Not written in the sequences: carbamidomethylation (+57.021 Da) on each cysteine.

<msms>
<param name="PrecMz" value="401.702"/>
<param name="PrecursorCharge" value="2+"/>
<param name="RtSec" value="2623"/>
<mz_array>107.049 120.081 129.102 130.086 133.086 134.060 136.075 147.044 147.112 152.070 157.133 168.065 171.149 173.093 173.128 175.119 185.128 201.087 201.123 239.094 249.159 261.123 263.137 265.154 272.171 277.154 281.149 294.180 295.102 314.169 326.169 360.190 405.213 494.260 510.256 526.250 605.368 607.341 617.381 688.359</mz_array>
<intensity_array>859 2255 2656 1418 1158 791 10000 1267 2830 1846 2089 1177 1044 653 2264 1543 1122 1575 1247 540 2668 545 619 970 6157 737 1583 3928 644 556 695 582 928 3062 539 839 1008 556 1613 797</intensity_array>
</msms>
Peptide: VEPENSK
Match confidence: likely
Precursor neutral mass: 801.389 Da
Assigned peaks:
ion	m/z
y1-18	129.102
y1-17	130.086
y1	147.112
a2	201.123
b3	326.169

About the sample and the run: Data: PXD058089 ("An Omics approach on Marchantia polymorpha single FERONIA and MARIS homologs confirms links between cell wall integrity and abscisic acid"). The sample comes from Marchantia polymorpha. Sample conditions: run type: fraction series; material: thallus with rhizoids; pooled conditions: Tak-1, Tak-2, Mpfer-1, Mpmri-1; extract: strong cation exchange fractionation; fraction: SCX fraction 6. Protease for the digest: trypsin. Note that the data were acquired on Q Exactive Plus with HCD fragmentation.